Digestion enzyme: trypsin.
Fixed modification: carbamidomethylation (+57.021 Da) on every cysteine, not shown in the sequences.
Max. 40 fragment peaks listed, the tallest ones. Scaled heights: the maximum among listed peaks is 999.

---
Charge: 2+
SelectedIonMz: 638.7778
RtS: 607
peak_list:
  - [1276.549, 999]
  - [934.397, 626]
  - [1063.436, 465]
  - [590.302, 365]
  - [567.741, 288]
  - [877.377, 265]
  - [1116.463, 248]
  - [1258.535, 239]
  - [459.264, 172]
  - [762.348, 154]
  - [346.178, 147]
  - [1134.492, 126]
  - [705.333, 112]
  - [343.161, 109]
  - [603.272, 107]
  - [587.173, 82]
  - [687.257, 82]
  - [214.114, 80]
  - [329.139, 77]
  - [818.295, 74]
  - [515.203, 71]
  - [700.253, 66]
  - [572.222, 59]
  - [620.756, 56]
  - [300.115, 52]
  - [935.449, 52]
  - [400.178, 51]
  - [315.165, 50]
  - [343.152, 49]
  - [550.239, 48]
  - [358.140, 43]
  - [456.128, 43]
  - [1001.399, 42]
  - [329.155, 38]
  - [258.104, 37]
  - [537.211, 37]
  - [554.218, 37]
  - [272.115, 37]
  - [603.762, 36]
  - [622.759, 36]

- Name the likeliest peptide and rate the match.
  AAAEGDGDMINGR [99%]

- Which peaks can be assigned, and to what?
  1276.549: parent+
934.397: y9+
1063.436: y10+
590.302: y5+
567.741: y11++
877.377: y8+
1116.463: y11-H2O+
459.264: y4+
762.348: y7+
346.178: y3+
1134.492: y11+
705.333: y6+
343.161: b4+
603.272: y12++
687.257: b8+
214.114: b3+
818.295: b9+
515.203: b6+
572.222: b7+
400.178: b5+
315.165: a4+
329.155: y3-NH3+
258.104: int. AEG
554.218: b7-H2O+

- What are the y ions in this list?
  y3, y4, y5, y6, y7, y8, y9, y10, y11 and y12.